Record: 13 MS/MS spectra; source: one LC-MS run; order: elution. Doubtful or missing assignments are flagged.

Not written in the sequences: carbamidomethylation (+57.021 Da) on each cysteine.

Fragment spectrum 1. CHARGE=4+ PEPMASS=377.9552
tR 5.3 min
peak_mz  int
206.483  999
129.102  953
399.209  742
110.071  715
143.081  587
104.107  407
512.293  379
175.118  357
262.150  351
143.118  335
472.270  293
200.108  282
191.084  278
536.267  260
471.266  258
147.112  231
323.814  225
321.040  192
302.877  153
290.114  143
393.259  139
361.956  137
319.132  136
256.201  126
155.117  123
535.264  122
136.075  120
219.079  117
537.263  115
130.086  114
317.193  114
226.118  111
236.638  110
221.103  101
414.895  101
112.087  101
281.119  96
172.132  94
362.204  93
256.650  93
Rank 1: LK(me)HM(ox)VDDKIHSR, 0.55; alternatively LKHM(ox)VDD(me)KIHSR, 0.15; alternatively LKHM(ox)VD(me)DKIHSR, 0.10; alternatively LKHM(ox)VDDK(me)IHSR, 0.05
Protein's organism: Mus musculus
Annotation for the first candidate:
110.071,imm(H)
112.087,imm(R-NH3)
175.118,y1
200.108,y3++
256.201,b2
256.650,y4++
262.150,y2
361.956,precursor-CH4SO++++
362.204,precursor-CH4SO++++ M+1
393.259,b3
399.209,y3
512.293,y4

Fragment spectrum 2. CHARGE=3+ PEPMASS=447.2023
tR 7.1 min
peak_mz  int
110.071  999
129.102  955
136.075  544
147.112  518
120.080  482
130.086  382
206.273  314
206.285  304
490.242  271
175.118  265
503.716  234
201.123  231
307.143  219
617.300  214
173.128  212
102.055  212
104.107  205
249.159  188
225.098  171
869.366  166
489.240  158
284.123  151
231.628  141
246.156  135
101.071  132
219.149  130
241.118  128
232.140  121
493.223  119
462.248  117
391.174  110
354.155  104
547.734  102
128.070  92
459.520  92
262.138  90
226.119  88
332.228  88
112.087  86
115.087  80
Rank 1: VFSHNM(diox)VGSSDK, 0.40
Annotation:
110.071,imm(H)
120.080,imm(F)
129.102,y1-H2O
130.086,y1-NH3
147.112,y1
219.149,a2
262.138,y2
493.223,y5
503.716,y9++
869.366,y8

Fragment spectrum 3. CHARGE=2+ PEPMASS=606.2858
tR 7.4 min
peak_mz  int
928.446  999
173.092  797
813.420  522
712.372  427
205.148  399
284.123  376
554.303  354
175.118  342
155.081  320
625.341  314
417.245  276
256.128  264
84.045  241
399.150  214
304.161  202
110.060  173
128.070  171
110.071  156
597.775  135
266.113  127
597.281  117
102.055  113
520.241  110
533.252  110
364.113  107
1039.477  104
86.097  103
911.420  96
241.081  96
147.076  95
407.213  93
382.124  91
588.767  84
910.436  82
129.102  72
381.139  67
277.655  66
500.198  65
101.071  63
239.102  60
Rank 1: (+26)-EQDTSAHLER, 0.85
Annotation:
84.045,imm(E-H2O)
86.097,imm(L/I)
101.071,imm(Q)
102.055,imm(E)
110.071,imm(H)
128.070,a1
175.118,y1
256.128,a2
266.113,b2-H2O
284.123,b2
304.161,y2
381.139,b3-H2O
382.124,b3-NH3
399.150,b3
407.213,y7++
417.245,y3
500.198,b4
520.241,y9-NH3++
554.303,y4
597.281,precursor-H2O++
597.775,precursor-NH3++
625.341,y5
712.372,y6
813.420,y7
910.436,y8-H2O
911.420,y8-NH3
928.446,y8
1039.477,y9-NH3

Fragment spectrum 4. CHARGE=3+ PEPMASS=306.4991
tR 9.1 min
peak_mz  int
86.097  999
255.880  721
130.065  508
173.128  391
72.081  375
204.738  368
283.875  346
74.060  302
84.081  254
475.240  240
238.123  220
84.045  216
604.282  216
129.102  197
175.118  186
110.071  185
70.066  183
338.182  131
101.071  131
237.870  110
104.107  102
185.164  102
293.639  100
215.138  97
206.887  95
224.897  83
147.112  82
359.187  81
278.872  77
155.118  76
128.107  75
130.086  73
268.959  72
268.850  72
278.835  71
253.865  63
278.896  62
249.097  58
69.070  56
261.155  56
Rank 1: TVLEHYR, 0.99
Protein's organism: Mus musculus
Cleavage: one end was not made by the enzyme
Annotation:
72.081,imm(V)
74.060,a1
84.045,imm(E-H2O)
86.097,imm(L/I)
110.071,imm(H)
173.128,a2
175.118,y1
238.123,y3++
293.639,y4-H2O++
338.182,y2
359.187,y5++
475.240,y3
604.282,y4

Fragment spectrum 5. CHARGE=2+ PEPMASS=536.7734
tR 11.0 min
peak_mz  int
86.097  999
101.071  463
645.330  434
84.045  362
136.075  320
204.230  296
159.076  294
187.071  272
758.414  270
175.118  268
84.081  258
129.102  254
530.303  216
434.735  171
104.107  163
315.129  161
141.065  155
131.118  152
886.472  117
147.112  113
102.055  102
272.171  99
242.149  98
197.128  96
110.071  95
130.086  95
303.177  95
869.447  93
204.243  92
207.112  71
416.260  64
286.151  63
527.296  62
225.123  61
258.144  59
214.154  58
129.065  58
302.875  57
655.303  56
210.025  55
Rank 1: GEQIDNLQR, 0.99
Cleavage: one end was not made by the enzyme
Annotation:
84.045,imm(E-H2O)
86.097,imm(L/I)
101.071,imm(Q)
102.055,imm(E)
159.076,a2
175.118,y1
187.071,b2
214.154,internal QI-CO
242.149,internal QI
286.151,y2-NH3
303.177,y2
315.129,b3
416.260,y3
434.735,y7-H2O++
530.303,y4
645.330,y5
758.414,y6
869.447,y7-NH3
886.472,y7

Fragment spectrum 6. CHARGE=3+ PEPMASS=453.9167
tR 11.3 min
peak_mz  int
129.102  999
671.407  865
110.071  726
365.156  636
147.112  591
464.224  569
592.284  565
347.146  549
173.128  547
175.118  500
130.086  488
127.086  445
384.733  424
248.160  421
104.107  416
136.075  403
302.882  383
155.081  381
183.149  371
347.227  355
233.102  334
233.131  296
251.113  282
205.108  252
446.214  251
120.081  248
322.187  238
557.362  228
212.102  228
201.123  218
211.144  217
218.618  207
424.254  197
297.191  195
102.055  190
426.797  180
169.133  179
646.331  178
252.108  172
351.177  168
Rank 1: (ac)-AHNVAGPGGPIVTK, 0.90
Protein's organism: Mus musculus
Annotation:
110.071,imm(H)
127.086,internal GP-CO
129.102,y1-H2O
130.086,y1-NH3
147.112,y1
155.081,internal GP
173.128,internal VT-CO
183.149,internal PI-CO
201.123,internal VT
211.144,internal PI
212.102,internal GPG
233.102,b2-H2O
248.160,y2
251.113,b2
252.108,internal HN
347.146,b3-H2O
347.227,y3
351.177,internal HNV
365.156,b3
384.733,y8++
446.214,b4-H2O
464.224,b4
557.362,y5
592.284,b6
671.407,y7

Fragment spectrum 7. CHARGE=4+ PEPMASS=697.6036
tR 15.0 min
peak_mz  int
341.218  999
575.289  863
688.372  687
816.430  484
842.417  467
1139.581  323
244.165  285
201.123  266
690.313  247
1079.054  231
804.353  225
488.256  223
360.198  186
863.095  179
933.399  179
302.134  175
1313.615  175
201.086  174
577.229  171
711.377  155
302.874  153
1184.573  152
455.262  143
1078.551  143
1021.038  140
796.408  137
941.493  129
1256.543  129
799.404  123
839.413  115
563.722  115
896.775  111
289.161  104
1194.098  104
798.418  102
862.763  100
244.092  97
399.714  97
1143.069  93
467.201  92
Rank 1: VTAETEN(deam)GKTVTIKEDQVMQQNPPK with an M+1 precursor, 0.90
Protein's organism: Mus musculus
Annotation:
201.123,b2
244.165,y2
302.134,internal TAE
341.218,y3
455.262,y4
711.377,y6
842.417,y7
862.763,y23+++
863.095,y23+++ M+1
941.493,y8
1021.038,y18++
1078.551,y19++
1079.054,y19++ M+1
1143.069,y20++
1184.573,y10
1313.615,y11

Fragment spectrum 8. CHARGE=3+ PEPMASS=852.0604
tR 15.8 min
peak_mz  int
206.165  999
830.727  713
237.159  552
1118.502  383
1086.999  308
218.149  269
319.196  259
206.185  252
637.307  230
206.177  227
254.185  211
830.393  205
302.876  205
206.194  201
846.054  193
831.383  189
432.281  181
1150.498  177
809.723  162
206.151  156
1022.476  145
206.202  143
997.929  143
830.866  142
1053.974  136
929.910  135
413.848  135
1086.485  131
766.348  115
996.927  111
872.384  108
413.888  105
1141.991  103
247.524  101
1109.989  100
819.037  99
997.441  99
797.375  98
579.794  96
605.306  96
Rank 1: (carb)-VKEMTERLEDEEEM(ox)NAELTAK, 0.25
Annotation:
218.149,y2
319.196,y3
432.281,y4
830.727,precursor-CH4SO+++
831.383,b13++
846.054,precursor-H2O+++
997.441,b16++
1022.476,y9
1109.989,b18-NH3++
1118.502,b18++

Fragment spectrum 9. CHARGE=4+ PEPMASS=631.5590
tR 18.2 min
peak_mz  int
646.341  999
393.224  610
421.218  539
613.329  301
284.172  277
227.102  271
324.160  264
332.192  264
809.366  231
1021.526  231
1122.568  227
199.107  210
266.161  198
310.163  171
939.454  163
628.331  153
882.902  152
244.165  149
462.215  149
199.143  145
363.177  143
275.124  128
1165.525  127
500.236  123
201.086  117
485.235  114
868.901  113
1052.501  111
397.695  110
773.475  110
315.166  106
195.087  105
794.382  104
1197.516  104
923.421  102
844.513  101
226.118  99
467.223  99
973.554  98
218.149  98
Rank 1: (+26)-LSGHPEFEAGNVHTDFIPQHHK, 0.80
Annotation:
195.087,internal GH
199.107,internal PE-CO
199.143,a2
201.086,internal EA
226.118,internal PQ
227.102,internal PE
266.161,y2-H2O
275.124,internal HH
284.172,y2
324.160,b6++
363.177,internal PQH
393.224,a4
397.695,b7++
421.218,b4
462.215,b8++
500.236,internal PQHH
646.341,y5
794.382,b7
809.366,b15++
882.902,b16++
923.421,b8
1021.526,y8
1122.568,y9
1165.525,b11

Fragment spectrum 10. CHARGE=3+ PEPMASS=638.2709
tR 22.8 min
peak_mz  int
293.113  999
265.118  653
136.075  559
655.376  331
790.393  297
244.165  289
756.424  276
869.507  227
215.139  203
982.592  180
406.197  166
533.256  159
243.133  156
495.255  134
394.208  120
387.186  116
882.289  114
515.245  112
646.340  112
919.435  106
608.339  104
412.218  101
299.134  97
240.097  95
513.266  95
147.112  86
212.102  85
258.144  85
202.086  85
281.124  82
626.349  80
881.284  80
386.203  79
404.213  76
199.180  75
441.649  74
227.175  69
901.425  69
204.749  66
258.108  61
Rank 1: LEQQVDDLEGSLEQEK + an iron(III) ion in place of three protons (+52.911 Da) (site open), 0.90
Annotation:
147.112,y1
215.139,a2
243.133,b2
258.144,y2-H2O
386.203,y3-H2O
387.186,y3-NH3
404.213,y3
515.245,y4-H2O
533.256,y4
646.340,y5
790.393,y7
881.284,b7
901.425,y8-H2O
919.435,y8

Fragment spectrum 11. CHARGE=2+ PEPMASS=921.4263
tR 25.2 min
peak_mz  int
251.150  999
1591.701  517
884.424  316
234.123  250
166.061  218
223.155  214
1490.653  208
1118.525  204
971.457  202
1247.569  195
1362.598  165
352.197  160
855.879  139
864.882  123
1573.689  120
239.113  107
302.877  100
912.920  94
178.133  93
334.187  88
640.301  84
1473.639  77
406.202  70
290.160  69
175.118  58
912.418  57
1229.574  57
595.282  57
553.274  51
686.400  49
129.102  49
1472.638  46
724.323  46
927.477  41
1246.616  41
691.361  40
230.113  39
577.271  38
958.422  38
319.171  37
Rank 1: LHTQDQ(deam)FSPFSFSSGR, 0.99
Protein's organism: Mus musculus
Annotation:
175.118,y1
223.155,a2
230.113,internal TQ
239.113,internal HT
251.150,b2
319.171,y3
334.187,b3-H2O
352.197,b3
406.202,y4
553.274,y5
577.271,b5-H2O
595.282,b5
640.301,y6
724.323,b6
855.879,y15-H2O++
864.882,y15++
884.424,y8
912.418,precursor-H2O++
912.920,precursor-NH3++
958.422,b8
971.457,y9
1118.525,y10
1247.569,y11
1362.598,y12
1472.638,y13-H2O
1473.639,y13-H2O M+1
1490.653,y13
1573.689,y14-H2O
1591.701,y14

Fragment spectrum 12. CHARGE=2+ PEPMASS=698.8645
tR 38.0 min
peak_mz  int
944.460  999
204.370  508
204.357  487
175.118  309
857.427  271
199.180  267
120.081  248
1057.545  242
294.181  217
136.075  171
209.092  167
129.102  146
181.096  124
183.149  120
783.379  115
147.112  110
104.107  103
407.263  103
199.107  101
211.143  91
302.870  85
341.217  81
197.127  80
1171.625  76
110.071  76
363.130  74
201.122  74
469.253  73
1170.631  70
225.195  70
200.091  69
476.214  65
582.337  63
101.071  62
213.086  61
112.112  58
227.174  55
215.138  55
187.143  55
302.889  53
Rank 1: EPLISGW(diox)LFFR, 0.90
Annotation:
120.081,imm(F)
175.118,y1
183.149,internal PL-CO
199.107,a2
199.180,internal LI-CO
201.122,internal IS
209.092,b2-H2O
211.143,internal PL
227.174,internal LI
363.130,internal SGW(diox)
469.253,y3
476.214,internal ISGW(diox)
582.337,y4
783.379,y5-NH3
857.427,y6
944.460,y7
1057.545,y8
1170.631,y9
1171.625,y9 M+1

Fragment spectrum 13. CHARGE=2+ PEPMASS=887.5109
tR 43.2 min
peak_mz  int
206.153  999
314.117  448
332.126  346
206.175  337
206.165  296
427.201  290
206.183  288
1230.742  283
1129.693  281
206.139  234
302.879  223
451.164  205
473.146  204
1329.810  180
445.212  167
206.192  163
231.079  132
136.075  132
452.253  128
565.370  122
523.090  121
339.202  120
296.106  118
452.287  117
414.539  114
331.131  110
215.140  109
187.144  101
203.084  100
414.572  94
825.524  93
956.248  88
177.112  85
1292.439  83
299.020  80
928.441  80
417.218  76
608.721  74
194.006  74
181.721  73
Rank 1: (ac)-GMTLVTPLQLLLFASK, 0.40
Annotation:
203.084,a2
231.079,b2
314.117,b3-H2O
332.126,b3
339.202,internal PLQ
417.218,a4
427.201,b4-H2O
445.212,b4
452.253,y4
452.287,internal PLQL
565.370,internal PLQLL
1129.693,y10
1230.742,y11
1329.810,y12

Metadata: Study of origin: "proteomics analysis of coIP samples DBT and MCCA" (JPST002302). The sample comes from Mus musculus. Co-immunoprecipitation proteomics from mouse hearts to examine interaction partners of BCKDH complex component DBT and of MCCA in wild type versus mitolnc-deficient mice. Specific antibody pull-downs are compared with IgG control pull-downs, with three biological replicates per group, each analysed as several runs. Heart lysates in RIPA buffer immunoprecipitated with anti-DBT, anti-MCCA or IgG on protein G beads; tryptic peptides analysed label-free by nanoLC C18 on Q Exactive HF, positive ESI, data-dependent acquisition. Recorded for this sample: treatment: anti-MCCA antibody pull-down. The protease used was trypsin. Fragmented using HCD.